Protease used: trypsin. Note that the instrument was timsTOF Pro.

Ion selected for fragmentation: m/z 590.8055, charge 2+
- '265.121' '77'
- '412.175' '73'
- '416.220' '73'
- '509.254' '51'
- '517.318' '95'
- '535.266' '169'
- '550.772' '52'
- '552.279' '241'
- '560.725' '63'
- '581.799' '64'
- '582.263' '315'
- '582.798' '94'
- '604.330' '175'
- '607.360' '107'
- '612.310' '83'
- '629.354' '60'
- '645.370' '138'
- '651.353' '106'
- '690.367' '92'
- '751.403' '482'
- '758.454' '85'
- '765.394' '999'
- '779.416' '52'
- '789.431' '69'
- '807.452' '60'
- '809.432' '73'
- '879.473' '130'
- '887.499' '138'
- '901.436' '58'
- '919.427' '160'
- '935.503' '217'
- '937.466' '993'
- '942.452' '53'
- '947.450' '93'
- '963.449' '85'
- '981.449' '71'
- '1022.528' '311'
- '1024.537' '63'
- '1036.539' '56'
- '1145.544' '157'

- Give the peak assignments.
  552.28 is y4 | 651.35 is y5 | 765.39 is y6 | 935.50 is y8 | 1022.53 is y9 | 416.22 is b5 | 612.31 is b7-NH3 | 581.80 is precursor-H2O²⁺

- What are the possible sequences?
  1. SASGLNVYDVR	0.99

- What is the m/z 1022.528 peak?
  m/z 1022.528 = y9; the last 9 residues (SGLNVYDVR), charge 1+.

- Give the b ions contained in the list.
  b5.

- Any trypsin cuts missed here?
  It has none.

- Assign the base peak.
  m/z 765.394 is assigned as y6, that is, the last 6 residues (NVYDVR), charge 1+.